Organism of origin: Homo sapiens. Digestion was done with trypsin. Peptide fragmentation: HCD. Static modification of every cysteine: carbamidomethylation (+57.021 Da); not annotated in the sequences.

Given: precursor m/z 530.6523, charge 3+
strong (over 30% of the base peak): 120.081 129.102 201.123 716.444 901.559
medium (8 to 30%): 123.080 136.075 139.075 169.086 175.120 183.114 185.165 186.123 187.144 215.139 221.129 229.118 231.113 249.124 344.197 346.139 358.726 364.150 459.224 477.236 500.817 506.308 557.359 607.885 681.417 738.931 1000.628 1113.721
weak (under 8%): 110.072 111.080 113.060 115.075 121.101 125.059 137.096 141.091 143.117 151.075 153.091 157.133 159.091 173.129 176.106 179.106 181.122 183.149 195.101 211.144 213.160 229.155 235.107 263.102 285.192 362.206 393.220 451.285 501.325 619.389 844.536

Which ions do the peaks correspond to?
175.120: y1 +R | 393.220: y3 +AF | 506.308: y4 +L | 619.389: y5 +L | 716.444: y6 +P | 358.726: y6(2+) | 844.536: y7 +K | 901.559: y8 +G | 451.285: y8(2+) | 1000.628: y9 +V | 500.817: y9(2+) | 1113.721: y10 +L | 557.359: y10(2+) | 607.885: y11(2+) +T | 681.417: y12(2+) +F | 738.931: y13(2+) +N(deam) | 229.118: b2 +LN(deam) | 477.236: b4 +FT | 459.224: b4-H2O | 201.123: a2 | 183.149: int PL-CO | 185.165: int LV-CO | 186.123: int GK | 187.144: int TL-CO | 211.144: int PL | 213.160: int LV | 215.139: int TL | 221.129: int FT-CO | 231.113: int FT-H2O | 235.107: int N(deam)F-CO | 249.124: int FT | 263.102: int N(deam)F | 285.192: int VGK | 344.197: int FTL-H2O | 346.139: int N(deam)FT-H2O | 362.206: int FTL | 364.150: int N(deam)FT | 120.081: F immonium

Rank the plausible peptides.
LN(deam)FTLVGKPLLAFR (99%)

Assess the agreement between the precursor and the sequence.
Using the theoretical m/z of 530.6520, one obtains an error of +0.6 ppm.

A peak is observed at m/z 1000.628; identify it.
The peak at m/z 1000.628 belongs to y9, i.e. the last 9 residues (VGKPLLAFR), charge 1+.

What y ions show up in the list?
y1, y3, y4, y5, y6, y7, y8, y9, y10, y11, y12 and y13.

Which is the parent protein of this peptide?
Integrin alpha-X (ITGAX, P20702), residues 734 to 747.